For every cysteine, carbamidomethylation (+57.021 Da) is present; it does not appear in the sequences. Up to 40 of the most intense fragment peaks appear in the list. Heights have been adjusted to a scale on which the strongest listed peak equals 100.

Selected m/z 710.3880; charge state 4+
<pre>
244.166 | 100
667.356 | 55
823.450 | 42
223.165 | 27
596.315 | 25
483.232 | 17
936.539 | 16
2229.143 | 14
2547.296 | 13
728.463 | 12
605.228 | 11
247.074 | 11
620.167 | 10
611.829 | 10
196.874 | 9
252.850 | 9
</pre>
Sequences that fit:
- RDPNLAVGLMDVVELANGQAYRLVPK (60%)
- anything else (40%)
Neutral mass: 2837.523 Da
Interpreted peaks: y2 at 244.166 | internal MD at 247.074 | b4 at 483.232 | b5 at 596.315 | b6 at 667.356 | b8 at 823.450 | b9 at 936.539

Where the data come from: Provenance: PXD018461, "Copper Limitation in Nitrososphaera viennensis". Biological source: Nitrososphaera viennensis EN76. Digestion: trypsin. Acquisition instrument: Q Exactive Plus. The peak lists were processed by MaxQuant, which moves fragments of known charge to their 1+ m/z.